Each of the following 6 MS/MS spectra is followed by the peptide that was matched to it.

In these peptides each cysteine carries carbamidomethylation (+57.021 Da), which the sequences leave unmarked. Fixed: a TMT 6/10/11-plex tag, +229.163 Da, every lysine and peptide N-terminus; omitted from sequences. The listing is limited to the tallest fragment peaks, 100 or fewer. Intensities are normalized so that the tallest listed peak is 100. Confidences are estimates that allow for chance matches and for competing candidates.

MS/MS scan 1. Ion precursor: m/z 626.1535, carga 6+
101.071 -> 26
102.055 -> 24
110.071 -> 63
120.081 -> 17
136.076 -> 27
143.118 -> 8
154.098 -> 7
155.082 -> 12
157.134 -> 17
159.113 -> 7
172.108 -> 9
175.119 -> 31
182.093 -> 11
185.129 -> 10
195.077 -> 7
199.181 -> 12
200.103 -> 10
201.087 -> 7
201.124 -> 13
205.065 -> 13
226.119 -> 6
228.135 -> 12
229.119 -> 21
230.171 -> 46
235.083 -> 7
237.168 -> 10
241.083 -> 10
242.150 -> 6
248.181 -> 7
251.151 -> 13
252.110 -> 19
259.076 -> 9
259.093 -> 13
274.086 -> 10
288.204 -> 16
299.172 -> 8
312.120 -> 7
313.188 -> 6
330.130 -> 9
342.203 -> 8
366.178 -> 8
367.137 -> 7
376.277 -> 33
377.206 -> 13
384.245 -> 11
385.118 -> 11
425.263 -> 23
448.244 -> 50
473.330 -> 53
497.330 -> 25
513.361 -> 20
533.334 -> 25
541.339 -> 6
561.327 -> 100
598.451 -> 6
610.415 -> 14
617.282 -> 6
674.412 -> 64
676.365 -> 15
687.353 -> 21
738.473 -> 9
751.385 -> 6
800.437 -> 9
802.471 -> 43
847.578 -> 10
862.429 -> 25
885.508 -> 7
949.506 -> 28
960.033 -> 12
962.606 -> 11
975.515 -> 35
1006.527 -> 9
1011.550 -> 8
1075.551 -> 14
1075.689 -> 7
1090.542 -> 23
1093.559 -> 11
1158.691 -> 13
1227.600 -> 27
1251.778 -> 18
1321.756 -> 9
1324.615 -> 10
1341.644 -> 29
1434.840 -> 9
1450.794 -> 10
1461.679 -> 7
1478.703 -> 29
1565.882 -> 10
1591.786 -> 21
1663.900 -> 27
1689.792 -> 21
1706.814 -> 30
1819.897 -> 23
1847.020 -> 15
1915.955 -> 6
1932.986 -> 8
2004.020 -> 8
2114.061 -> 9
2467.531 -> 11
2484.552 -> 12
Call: M(+15.99)ALIQM(+15.99)GSVEEAVQALIDLHNHDLGENHHLR
Chance of being right: 0.99
Mods: oxidation on M1 and oxidation on M6
Matched intensity: 69%
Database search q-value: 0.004
Observed mass: 3750.877 Da
Residues the ladder does not order: V9-Q14, A15-L16, G25-E26, N27-H28
Fragment annotation: 561.327 [b3+], 674.412 [b4+], 110.071 [imm(H)], 448.244 [b2+], 230.171 [intact tag], 802.471 [b5+], 975.515 [y8+], 175.119 [y1+], 1706.814 [y14+], 1478.703 [y12+], 1341.644 [y11+], 949.506 [b6+], 1227.600 [y10+], 101.071 [imm(Q)], 497.330 [b3-CH4SO+], 533.334 [a3+], 862.429 [y7+], 102.055 [imm(E)], 1090.542 [y9+], 425.263 [y3+], 1689.792 [y14-NH3+], 1591.786 [y13+], 229.119 [int. VE], 252.110 [int. HN], 157.134 [int. AL-CO], 288.204 [y2+], 676.365 [y5+], 1075.551 [b8-H2O+], 610.415 [b4-CH4SO+], 201.124 [int. VE-CO], 259.093 [int. EE], 377.206 [b1+], 251.151 [int. LH], 205.065 [int. M(+15.99)G], 228.135 [int. VQ], 1093.559 [b8+], 384.245 [b2-CH4SO+], 200.103 [int. QA], 241.083 [int. EE-H2O], 185.129 [int. AL], 1324.615 [y11-NH3+], 2114.061 [y18-H2O+], 738.473 [b5-CH4SO+], 330.130 [int. EEA], 172.108 [int. QA-CO], 1006.527 [b7+], 2004.020 [y17+], 299.172 [int. AVQ], 366.178 [int. DLH], 342.203 [int. LID], 1932.986 [b16+], 312.120 [int. EEA-H2O], 367.137 [int. NHD], 1461.679 [y12-NH3+], 885.508 [b6-CH4SO+], 201.087 [int. EA], 242.150 [int. IQ], 313.188 [int. QAL]

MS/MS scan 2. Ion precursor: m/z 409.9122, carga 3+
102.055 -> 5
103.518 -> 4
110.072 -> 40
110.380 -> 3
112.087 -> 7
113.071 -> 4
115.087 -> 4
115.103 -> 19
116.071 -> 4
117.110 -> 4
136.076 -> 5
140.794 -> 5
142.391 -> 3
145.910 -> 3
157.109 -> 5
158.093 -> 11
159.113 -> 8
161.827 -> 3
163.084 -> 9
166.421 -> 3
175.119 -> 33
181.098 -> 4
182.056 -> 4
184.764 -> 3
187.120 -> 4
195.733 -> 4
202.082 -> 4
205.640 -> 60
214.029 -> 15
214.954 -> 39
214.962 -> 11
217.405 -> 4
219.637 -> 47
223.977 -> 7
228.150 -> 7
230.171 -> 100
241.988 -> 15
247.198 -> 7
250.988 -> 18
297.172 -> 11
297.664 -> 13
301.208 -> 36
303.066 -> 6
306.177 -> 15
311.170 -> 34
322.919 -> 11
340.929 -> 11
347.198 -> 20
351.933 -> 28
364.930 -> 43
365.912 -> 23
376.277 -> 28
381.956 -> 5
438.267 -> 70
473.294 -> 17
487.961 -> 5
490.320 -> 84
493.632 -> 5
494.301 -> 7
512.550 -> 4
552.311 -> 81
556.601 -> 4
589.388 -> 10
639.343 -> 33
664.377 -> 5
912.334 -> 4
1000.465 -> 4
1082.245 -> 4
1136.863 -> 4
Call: AHNSVNK
Chance of being right: 0.98
Mods: only the fixed ones
Matched intensity: 50%
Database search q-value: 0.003
Observed mass: 1226.715 Da
Residues the ladder does not order: none
Fragment annotation: 230.171 [intact tag], 490.320 [y2+], 552.311 [b3+], 438.267 [b2+], 219.637 [b2++], 110.072 [imm(H)], 301.208 [b1+], 311.170 [b4-H2O++], 639.343 [b4+], 376.277 [y1+], 473.294 [y2-NH3+], 589.388 [y3+], 202.082 [int. NS]

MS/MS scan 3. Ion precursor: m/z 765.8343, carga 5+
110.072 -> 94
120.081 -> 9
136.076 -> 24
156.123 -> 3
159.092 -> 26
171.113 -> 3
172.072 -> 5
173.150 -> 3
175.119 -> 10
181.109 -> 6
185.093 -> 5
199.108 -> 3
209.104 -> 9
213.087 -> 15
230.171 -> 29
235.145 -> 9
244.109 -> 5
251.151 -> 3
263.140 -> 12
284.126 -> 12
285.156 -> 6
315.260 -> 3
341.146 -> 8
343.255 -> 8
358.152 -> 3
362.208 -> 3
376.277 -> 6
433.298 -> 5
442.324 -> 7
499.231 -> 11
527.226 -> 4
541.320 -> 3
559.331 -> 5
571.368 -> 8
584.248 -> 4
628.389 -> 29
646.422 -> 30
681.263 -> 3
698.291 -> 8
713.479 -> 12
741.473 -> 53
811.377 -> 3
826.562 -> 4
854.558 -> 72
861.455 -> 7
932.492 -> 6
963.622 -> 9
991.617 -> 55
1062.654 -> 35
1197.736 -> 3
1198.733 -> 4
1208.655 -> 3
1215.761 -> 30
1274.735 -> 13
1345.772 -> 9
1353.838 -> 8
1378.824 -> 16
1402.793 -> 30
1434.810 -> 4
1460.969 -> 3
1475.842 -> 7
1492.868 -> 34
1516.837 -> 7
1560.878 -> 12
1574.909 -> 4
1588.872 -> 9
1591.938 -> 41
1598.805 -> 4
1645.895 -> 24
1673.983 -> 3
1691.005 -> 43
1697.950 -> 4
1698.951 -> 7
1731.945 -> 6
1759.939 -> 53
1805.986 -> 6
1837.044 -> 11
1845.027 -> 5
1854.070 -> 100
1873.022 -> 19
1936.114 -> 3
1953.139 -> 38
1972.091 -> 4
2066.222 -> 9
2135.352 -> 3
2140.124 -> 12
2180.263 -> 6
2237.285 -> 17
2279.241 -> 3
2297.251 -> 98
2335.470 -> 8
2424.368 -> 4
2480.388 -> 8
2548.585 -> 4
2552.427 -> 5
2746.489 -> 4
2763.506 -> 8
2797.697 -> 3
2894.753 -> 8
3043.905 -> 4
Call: LVEGILHAPDAGWGNLVYVVNYPKDNKR
Chance of being right: 0.99
Mods: only the fixed ones
Matched intensity: 81%
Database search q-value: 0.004
Observed mass: 3824.135 Da
Residues the ladder does not order: P9-D10, P23-D25, N26-K27
Fragment annotation: 1854.070 [y11+], 110.072 [imm(H)], 854.558 [b6+], 991.617 [b7+], 1759.939 [b15+], 741.473 [b5+], 1691.005 [y10+], 1591.938 [y9+], 1953.139 [y12+], 1062.654 [b8+], 1492.868 [y8+], 646.422 [y3+], 1215.761 [y6+], 1402.793 [b12+], 230.171 [intact tag], 628.389 [b4+], 159.092 [imm(W)], 136.076 [imm(Y)], 1645.895 [b14+], 1873.022 [b16+], 2237.285 [y15+], 1378.824 [y7+], 213.087 [int. PD], 1274.735 [b10+], 713.479 [a5+], 1560.878 [a13+], 284.126 [int. APD], 263.140 [int. VY], 1837.044 [y11-NH3+], 175.119 [y1+], 209.104 [int. HA], 963.622 [a7+], 2066.222 [y13+], 1345.772 [b11+], 1588.872 [b13+], 235.145 [int. VY-CO], 343.255 [b1+], 341.146 [int. PDAG], 571.368 [b3+], 2763.506 [y20+], 2480.388 [y17+], 442.324 [b2+], 1475.842 [y8-NH3+], 2180.263 [y14+], 181.109 [int. HA-CO], 285.156 [int. GNL], 1731.945 [a15+], 172.072 [int. GN], 185.093 [int. PD-CO], 1845.027 [a16+], 244.109 [int. GW], 1574.909 [y9-NH3+], 1972.091 [b17+], 1198.733 [y6-NH3+], 584.248 [int. PDAGWG], 527.226 [int. PDAGW], 826.562 [a6+], 2746.489 [y20-NH3+], 362.208 [int. VYV], 1936.114 [y12-NH3+], 358.152 [int. WGN], 315.260 [a1+], 1673.983 [y10-NH3+], 251.151 [int. LH], 171.113 [int. GI]

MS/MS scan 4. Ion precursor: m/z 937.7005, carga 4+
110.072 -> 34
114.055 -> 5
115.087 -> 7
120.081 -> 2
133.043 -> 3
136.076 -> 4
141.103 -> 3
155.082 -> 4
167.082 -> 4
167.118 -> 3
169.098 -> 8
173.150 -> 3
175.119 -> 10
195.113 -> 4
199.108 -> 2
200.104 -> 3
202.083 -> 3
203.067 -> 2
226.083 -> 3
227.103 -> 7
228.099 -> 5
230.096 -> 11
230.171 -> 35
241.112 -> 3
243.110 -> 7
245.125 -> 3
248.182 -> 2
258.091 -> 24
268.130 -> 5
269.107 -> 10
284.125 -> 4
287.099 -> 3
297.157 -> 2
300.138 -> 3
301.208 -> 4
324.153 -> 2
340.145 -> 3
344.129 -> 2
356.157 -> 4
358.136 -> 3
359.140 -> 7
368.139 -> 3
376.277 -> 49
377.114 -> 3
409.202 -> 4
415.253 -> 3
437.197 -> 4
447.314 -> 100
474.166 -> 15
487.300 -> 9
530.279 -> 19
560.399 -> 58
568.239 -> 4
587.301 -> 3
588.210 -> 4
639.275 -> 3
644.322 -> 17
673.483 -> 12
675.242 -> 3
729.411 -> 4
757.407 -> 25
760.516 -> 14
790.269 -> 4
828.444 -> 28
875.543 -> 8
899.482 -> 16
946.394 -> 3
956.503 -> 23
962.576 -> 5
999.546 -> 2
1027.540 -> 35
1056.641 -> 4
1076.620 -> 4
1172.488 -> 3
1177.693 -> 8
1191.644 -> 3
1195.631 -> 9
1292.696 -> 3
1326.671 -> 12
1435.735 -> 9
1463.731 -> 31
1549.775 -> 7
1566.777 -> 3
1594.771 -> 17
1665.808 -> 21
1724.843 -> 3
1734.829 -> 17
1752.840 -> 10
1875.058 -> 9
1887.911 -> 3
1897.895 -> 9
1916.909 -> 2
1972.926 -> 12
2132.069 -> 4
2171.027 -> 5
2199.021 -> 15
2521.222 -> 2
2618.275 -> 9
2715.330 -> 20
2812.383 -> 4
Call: ANDGGLAAGAPAMHMASYGPEPCTDNSDSLIAK
Chance of being right: 0.99
Mods: only the fixed ones
Matched intensity: 83%
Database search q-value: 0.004
Observed mass: 3746.773 Da
Residues the ladder does not order: P11-A12, Y18-G19, P20-E21, P22-C23
Fragment annotation: 447.314 [y2+], 560.399 [y3+], 376.277 [y1+], 1027.540 [b10+], 230.171 [intact tag], 110.072 [imm(H)], 1463.731 [b14+], 828.444 [b7+], 757.407 [b6+], 258.091 [int. PC], 956.503 [b9+], 1665.808 [b16+], 530.279 [b3+], 1594.771 [b15+], 644.322 [b5+], 1734.829 [b17-H2O+], 899.482 [b8+], 474.166 [int. PCTD], 2199.021 [b21+], 760.516 [y5+], 673.483 [y4+], 1972.926 [b19+], 1326.671 [b13+], 230.096 [int. PC-CO], 1752.840 [b17+], 269.107 [int. MH], 1195.631 [b12+], 1435.735 [a14+], 1897.895 [b18-H2O+], 875.543 [y6+], 169.098 [int. AP], 1549.775 [y12+], 359.140 [int. PCT], 227.103 [int. PE], 2171.027 [a21+], 962.576 [y7+], 437.197 [int. PAMH], 729.411 [a6+], 588.210 [int. PCTDN], 301.208 [b1+], 284.125 [int. GPE], 155.082 [int. GP], 568.239 [int. PAMHM], 1076.620 [y8+], 136.076 [imm(Y)], 1566.777 [a15+], 639.275 [int. PAMHMA], 300.138 [int. PAM], 340.145 [int. AMH], 202.083 [int. NS], 1292.696 [y10+], 200.104 [int. AAG], 1724.843 [a17+], 377.114 [int. CTD], 1191.644 [y9+], 287.099 [int. NDG], 675.242 [int. PCTDNS], 415.253 [b2+], 587.301 [b4+], 241.112 [int. MH-CO], 133.043 [imm(C(cam))], 141.103 [int. AP-CO], 199.108 [int. PE-CO], 999.546 [a10+], 203.067 [int. SD], 297.157 [int. AGAP]

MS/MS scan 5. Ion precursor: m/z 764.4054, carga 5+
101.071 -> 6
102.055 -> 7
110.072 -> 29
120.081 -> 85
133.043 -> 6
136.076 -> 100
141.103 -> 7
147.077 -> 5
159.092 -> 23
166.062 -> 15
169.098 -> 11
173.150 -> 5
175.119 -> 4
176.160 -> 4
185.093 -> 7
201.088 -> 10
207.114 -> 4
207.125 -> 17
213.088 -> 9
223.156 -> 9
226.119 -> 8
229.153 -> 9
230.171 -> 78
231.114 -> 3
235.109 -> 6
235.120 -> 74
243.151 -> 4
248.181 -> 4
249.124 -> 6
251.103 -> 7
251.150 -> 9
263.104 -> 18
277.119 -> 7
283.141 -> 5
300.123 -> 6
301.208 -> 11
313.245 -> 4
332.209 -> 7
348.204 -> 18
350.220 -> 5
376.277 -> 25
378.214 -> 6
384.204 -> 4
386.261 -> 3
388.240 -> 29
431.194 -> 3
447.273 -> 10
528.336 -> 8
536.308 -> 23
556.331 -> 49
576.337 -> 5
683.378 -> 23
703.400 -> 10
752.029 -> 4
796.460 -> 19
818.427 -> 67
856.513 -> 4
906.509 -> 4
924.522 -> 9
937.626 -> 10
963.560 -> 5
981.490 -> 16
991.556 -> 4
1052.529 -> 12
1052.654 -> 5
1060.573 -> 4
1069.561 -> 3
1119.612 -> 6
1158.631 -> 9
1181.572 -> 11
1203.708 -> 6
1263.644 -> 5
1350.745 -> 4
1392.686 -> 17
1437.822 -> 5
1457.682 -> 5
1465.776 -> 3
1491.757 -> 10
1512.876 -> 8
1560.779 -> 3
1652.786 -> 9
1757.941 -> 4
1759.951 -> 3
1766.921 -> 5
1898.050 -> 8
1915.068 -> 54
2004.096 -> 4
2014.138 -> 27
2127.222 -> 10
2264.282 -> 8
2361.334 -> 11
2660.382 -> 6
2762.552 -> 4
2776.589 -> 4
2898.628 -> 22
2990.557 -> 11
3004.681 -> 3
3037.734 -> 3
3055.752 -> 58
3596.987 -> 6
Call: ASPAFDYAEFEPHIVPSTKNPHQLFCK
Chance of being right: 0.99
Mods: only the fixed ones
Matched intensity: 72%
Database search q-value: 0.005
Observed mass: 3816.991 Da
Residues the ladder does not order: P3-A4, F10-E11, P16-N20, P21-H22
Fragment annotation: 136.076 [imm(Y)], 120.081 [imm(F)], 230.171 [intact tag], 235.120 [int. PH], 818.427 [b6+], 1915.068 [y12+], 556.331 [b4+], 388.240 [b2+], 110.072 [imm(H)], 2014.138 [y13+], 376.277 [y1+], 536.308 [y2+], 683.378 [y3+], 796.460 [y4+], 348.204 [int. PHI], 263.104 [int. FD], 207.125 [int. PH-CO], 981.490 [b7+], 1052.529 [b8+], 301.208 [b1+], 169.098 [int. PA], 1181.572 [b9+], 2361.334 [y16+], 2127.222 [y14+], 447.273 [int. PHIV], 703.400 [b5+], 201.088 [int. AE], 251.150 [int. HI], 1158.631 [y7+], 223.156 [int. HI-CO], 924.522 [y5+], 2264.282 [y15+], 1898.050 [y12-NH3+], 528.336 [a4+], 102.055 [imm(E)], 277.119 [int. EF], 141.103 [int. PA-CO], 185.093 [int. SP], 133.043 [imm(C(cam))], 235.109 [int. YA], 2660.382 [b20+], 101.071 [imm(Q)], 249.124 [int. EF-CO], 1457.682 [b11+], 350.220 [int. HIV], 207.114 [int. YA-CO], 431.194 [int. PAFD]

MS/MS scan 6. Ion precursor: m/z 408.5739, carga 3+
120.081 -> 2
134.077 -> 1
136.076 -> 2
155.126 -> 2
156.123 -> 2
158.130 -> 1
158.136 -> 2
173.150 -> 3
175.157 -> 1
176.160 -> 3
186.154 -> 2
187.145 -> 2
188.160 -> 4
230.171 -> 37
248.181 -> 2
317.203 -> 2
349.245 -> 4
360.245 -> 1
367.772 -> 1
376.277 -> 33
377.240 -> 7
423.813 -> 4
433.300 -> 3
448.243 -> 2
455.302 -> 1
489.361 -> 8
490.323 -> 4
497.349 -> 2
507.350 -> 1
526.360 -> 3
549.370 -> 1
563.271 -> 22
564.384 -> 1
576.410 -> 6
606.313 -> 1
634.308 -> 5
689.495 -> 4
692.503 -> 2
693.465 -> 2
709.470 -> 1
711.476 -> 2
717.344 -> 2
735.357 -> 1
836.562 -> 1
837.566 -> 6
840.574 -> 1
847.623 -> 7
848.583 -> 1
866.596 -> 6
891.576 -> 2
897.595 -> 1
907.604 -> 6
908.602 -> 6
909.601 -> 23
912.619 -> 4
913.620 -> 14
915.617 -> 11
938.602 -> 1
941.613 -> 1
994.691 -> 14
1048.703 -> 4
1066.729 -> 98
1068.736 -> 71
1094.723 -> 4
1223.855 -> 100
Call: SMDATLK
Chance of being right: 0.90
Mods: only the fixed ones
Matched intensity: 20%
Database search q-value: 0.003
Observed mass: 1222.700 Da
Residues the ladder does not order: none
Fragment annotation: 230.171 [intact tag], 376.277 [y1+], 563.271 [b3+], 489.361 [y2+], 634.308 [b4+], 448.243 [b2+], 317.203 [b1+], 717.344 [b5-H2O+], 735.357 [b5+], 606.313 [a4+]

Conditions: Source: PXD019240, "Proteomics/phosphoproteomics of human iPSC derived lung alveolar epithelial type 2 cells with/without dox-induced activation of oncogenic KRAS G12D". Sample from Homo sapiens. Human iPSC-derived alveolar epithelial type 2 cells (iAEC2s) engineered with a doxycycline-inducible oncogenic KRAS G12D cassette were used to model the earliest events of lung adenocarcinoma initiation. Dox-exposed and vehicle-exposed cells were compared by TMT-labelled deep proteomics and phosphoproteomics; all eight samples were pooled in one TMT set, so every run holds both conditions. The protein sample was treated with trypsin for digestion. Which instrument? Q Exactive HF-X. Processing: isotope clusters collapsed and converted to charge 1; other peaks left as measured.